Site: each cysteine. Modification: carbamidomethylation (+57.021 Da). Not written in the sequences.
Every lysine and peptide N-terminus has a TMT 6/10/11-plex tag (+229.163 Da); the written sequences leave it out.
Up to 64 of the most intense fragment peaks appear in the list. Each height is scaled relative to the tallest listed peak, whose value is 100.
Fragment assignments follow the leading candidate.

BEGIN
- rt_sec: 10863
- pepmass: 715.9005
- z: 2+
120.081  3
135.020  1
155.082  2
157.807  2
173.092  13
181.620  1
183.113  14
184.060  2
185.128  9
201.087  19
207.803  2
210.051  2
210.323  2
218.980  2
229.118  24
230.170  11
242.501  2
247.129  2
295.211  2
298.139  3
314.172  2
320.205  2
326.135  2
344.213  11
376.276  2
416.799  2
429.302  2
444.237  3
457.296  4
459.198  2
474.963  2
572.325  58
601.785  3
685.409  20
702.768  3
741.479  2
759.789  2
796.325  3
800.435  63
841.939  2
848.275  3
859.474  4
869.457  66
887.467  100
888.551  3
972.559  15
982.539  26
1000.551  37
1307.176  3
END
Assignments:
* 173.092 = AE-28 internal
* 185.128 = IA internal
* 201.087 = AE internal
* 229.118 = y2-18
* 230.170 = whole tag
* 247.129 = y2
* 314.172 = IAE internal
* 344.213 = b1
* 429.302 = a2
* 457.296 = b2
* 572.325 = b3
* 685.409 = b4
* 800.435 = b5
* 859.474 = y8
* 869.457 = b6-18
* 887.467 = b6
* 972.559 = a7
* 982.539 = b7-18
* 1000.551 = b7
Assignment: NLDLDSIIAEV - 99%
Formula: C60[13C]4H108N13[15N]O22
Theoretical neutral mass: 1429.7867 Da
Precursor mass error: -0.2 ppm
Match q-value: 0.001
Termini: one end was not made by the enzyme

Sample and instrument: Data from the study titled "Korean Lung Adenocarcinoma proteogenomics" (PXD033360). Derived from Homo sapiens. Sample conditions: material: lung tissue; clinical group: never-smoker lung adenocarcinoma without EGFR or ALK alteration; extract: tryptic peptides, high-pH reversed-phase fraction, global proteome; fraction: 7. The digest was prepared with trypsin. Acquired on Q Exactive with HCD.